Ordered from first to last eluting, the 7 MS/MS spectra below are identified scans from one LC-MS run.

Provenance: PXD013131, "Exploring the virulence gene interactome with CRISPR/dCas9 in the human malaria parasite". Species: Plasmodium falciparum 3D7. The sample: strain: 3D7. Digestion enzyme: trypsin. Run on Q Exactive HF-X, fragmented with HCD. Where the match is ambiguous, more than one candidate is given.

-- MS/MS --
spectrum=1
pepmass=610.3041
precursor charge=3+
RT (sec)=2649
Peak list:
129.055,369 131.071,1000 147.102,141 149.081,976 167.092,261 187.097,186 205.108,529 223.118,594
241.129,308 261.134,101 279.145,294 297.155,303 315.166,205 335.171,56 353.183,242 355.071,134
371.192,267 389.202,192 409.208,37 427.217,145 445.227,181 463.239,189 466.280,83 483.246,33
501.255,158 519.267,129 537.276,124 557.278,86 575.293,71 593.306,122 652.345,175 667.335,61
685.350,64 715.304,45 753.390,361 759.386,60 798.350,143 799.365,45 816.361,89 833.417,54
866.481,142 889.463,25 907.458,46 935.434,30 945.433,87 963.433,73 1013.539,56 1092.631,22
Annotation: 466.280 y3 | 652.345 y5 | 715.304 b8 | 753.390 y6 | 798.350 b9-18 | 816.361 b9 | 866.481 y7 | 935.434 a10 | 945.433 b10-18 | 963.433 b10 | 1013.539 y8
Assignment: AGSHGASFTFLTADKYR
ID confidence: strong
Calculated mass: 1827.8904 Da
Share of listed intensity explained: 14%
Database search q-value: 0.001
Species: Plasmodium falciparum
Order not fixed by the main ion series: A1-F8, A13-D14, K15-R17

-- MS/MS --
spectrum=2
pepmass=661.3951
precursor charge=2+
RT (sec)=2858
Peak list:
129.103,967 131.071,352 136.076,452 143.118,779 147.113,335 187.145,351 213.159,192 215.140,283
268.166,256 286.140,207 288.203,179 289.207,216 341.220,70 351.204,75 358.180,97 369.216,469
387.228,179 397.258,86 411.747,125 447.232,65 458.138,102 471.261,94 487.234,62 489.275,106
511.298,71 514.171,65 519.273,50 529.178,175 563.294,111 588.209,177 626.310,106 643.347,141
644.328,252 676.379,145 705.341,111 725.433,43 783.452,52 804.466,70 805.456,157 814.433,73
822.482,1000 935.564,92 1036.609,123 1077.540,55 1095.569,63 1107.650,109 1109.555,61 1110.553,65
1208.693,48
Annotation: 129.103 y1-18 | 147.113 y1 | 187.145 a2 | 215.140 b2 | 268.166 b3-18 | 369.216 b4-18 | 387.228 b4 | 397.258 y3 | 411.747 y7(2+) | 511.298 y4 | 563.294 PTINH internal | 676.379 PTINHL internal | 725.433 y6 | 804.466 y7-18 | 805.456 y7-17 | 822.482 y7 | 935.564 y8 | 1036.609 y9 | 1107.650 y10 | 1208.693 y11
Assignment: ITATLPTINHLK
ID confidence: very strong
Calculated mass: 1320.7765 Da
Share of listed intensity explained: 53%
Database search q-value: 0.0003
Species: Plasmodium falciparum
Order not fixed by the main ion series: T7-I8, H10-L11

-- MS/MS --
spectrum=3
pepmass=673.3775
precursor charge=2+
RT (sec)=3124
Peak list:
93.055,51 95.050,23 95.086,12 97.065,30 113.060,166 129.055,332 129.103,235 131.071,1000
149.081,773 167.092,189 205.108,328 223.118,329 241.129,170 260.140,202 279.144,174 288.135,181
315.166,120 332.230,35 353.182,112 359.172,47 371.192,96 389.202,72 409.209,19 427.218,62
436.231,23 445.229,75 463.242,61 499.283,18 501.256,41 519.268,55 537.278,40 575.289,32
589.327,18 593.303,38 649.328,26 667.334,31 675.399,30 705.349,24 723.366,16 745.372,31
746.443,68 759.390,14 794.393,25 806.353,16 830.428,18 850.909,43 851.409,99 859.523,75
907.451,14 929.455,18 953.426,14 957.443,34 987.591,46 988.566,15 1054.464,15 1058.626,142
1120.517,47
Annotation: 129.103 y1-18 | 260.140 a2 | 288.135 b2 | 332.230 y3 | 359.172 b3 | 675.399 y6 | 746.443 y7 | 859.523 y8 | 987.591 y9 | 1058.626 y10
Assignment: TWAQLATELKGK
ID confidence: strong
Calculated mass: 1344.7402 Da
Share of listed intensity explained: 18%
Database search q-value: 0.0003
Species: Plasmodium falciparum
Order not fixed by the main ion series: T1-W2, T7-L9, K10-K12

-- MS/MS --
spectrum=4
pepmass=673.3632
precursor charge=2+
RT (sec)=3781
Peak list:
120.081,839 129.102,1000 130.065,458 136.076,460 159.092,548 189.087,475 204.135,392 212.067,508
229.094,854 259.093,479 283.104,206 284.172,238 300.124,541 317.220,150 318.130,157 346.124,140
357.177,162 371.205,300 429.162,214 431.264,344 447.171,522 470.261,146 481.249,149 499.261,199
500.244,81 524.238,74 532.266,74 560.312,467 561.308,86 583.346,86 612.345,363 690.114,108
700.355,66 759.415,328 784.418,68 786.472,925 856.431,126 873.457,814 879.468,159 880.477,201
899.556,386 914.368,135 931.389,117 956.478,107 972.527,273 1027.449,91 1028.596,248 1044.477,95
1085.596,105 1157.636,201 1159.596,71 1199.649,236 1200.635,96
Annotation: 129.102 y1-18 | 189.087 b2 | 204.135 y2 | 300.124 b3-18 | 317.220 y3 | 318.130 b3 | 346.124 SEE internal | 357.177 LEN internal | 429.162 b4-18 | 431.264 y4 | 447.171 b4 | 470.261 LLEN internal | 560.312 y5 | 786.472 y7 | 899.556 y8 | 1028.596 y9 | 1157.636 y10
Assignment: TSEEILLENIGK
ID confidence: very strong
Calculated mass: 1344.7137 Da
Share of listed intensity explained: 41%
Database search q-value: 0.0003
Species: Plasmodium falciparum
Order not fixed by the main ion series: T1-S2, G11-K12
Probable second peptide in the scan: NNAEEMKNLVNFLQSHK (3+), giving 229.094 b2 | 284.172 y2 | 371.205 y3 | 499.261 y4 | 612.345 y5 | 759.415 y6 | 873.457 y7 | 931.389 b8 | 972.527 y8 | 1044.477 b9 | 1199.649 y10

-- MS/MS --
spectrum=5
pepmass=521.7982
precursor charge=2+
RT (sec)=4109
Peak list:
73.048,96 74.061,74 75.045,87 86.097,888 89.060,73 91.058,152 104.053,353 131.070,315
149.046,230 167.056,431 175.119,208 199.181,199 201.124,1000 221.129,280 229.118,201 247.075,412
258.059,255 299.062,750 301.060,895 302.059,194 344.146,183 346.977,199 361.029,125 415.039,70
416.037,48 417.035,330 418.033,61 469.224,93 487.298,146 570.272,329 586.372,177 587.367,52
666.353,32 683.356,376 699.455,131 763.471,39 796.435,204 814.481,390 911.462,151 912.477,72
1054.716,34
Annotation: 86.097 imm. L/I | 175.119 y1 | 201.124 a2 | 229.118 b2 | 344.146 b3 | 487.298 y4 | 586.372 y5 | 699.455 y6 | 814.481 y7
Assignment: DIDLVNVVR
ID confidence: very strong
Calculated mass: 1041.5819 Da
Share of listed intensity explained: 32%
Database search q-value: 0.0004
Species: Plasmodium falciparum
Order not fixed by the main ion series: D1-I2, N6-V8

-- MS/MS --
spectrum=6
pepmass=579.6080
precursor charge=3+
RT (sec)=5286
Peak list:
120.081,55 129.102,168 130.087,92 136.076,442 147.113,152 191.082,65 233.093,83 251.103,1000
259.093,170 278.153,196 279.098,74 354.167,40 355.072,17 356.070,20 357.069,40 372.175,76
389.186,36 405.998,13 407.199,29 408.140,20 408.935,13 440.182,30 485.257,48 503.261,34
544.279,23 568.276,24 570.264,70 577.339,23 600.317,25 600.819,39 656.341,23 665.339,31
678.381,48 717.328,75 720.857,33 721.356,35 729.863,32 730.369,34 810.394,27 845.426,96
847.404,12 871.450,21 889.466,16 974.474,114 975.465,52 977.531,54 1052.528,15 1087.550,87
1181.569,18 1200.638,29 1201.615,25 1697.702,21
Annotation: 120.081 imm. F | 129.102 y1-18 | 130.087 y1-17 | 136.076 imm. Y | 147.113 y1 | 251.103 a2 | 259.093 EE internal | 278.153 y2 | 279.098 b2 | 354.167 EEL-18 internal | 372.175 EEL internal | 389.186 y3-18 | 407.199 y3 | 408.140 b3 | 440.182 FYE internal | 485.257 EELL internal | 544.279 y8(2+) | 568.276 EKFY internal | 570.264 y4 | 600.819 y9(2+) | 656.341 y10-18(2+) | 665.339 y10(2+) | 717.328 y5 | 720.857 y11-18(2+) | 721.356 y11-17(2+) | 729.863 y11(2+) | 730.369 y11(2+) isotope | 845.426 y6 | 974.474 y7 | 1087.550 y8 | 1200.638 y9
Assignment: DYEELLEKFYEMK
ID confidence: very strong
Calculated mass: 1735.8015 Da
Share of listed intensity explained: 84%
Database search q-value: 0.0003
Species: Plasmodium falciparum
Order not fixed by the main ion series: D1-Y2

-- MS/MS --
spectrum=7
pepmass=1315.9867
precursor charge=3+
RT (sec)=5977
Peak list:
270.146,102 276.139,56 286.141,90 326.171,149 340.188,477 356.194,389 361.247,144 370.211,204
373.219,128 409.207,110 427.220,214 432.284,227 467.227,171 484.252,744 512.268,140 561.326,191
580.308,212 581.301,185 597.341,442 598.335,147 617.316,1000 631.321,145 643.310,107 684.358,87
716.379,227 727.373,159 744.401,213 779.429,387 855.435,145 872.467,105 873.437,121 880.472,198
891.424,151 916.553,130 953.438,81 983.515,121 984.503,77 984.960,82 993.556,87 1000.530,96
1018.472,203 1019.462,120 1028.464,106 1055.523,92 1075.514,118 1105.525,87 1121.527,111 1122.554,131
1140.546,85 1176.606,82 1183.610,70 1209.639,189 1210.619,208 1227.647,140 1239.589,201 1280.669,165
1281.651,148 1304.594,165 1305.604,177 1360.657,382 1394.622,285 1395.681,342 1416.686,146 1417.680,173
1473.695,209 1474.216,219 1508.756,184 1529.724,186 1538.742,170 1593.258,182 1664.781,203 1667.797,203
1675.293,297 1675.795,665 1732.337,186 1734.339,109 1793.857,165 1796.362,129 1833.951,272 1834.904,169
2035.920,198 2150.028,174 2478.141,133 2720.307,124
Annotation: 356.194 b3 | 361.247 y3 | 370.211 IQQ internal | 432.284 y4 | 467.227 b4-17 | 484.252 b4 | 561.326 y5 | 580.308 b5-17 | 597.341 b5 | 727.373 b6-17 | 744.401 b6 | 855.435 b7-17 | 872.467 b7 | 916.553 y8 | 1000.530 b8 | 1018.472 y17(2+) | 1209.639 b10-18 | 1210.619 b10-17 | 1227.647 b10 | 1416.686 y24(2+) | 1417.680 y12-17 | 1473.695 y25(2+) | 1593.258 y27-17(2+) | 1664.781 y14 | 1675.293 y28(2+) | 1675.795 y28(2+) isotope | 1793.857 y15 | 2035.920 y17
Assignment: NIQQIFQQNILENDVLNQETEEEMEKQVEAITK
ID confidence: strong
Calculated mass: 3944.9313 Da
Share of listed intensity explained: 40%
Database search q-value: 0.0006
Species: Plasmodium falciparum
Order not fixed by the main ion series: N1-Q3, L11-L16, N17-Q18, T20-E25, K26-V28, I31-K33